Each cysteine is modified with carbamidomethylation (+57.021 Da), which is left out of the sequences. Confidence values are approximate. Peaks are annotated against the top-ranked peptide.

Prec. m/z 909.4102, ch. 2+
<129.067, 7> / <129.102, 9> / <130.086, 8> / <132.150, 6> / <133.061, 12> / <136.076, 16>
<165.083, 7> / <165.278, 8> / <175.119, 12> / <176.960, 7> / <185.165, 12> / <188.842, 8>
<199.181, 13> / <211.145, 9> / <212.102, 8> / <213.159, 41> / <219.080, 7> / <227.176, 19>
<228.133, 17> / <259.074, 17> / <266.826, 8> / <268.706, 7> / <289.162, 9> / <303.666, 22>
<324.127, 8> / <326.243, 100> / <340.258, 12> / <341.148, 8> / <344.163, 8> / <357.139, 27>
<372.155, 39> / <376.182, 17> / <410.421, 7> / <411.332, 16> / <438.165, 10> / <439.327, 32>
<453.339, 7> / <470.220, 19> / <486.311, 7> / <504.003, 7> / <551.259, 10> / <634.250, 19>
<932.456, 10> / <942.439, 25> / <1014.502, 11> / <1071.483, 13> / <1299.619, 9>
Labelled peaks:
- 175.119: y1
- 289.162: y2
- 942.439: y8
- 1071.483: y9
- 259.074: b2
- 372.155: b3
- 634.250: b5
- 344.163: a3
- 136.076: Y immonium
Peptide candidates:
  [-17.0265]-QM[+15.9949]LFDLESAYNAFNR | 99%
Formula: C81H116N20O26S
Monoisotopic mass: 1816.8090 Da
Cleavages seen: 7 of 14
Source protein: Vacuolar protein sorting-associated protein 28 homolog (VPS28, Q9UK41)
Position in protein: 203-217
Taxon: Homo sapiens
Precursor neutral mass: 1816.806 Da

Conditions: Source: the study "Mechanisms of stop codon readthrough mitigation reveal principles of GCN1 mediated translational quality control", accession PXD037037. The study's record names Caenorhabditis elegans and Homo sapiens. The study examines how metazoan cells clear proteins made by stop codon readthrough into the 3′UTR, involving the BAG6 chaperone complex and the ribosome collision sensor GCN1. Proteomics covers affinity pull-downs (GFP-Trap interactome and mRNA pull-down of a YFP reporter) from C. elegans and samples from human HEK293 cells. The digest was prepared with trypsin. Fragment spectra were generated by HCD and measured on Q Exactive HF.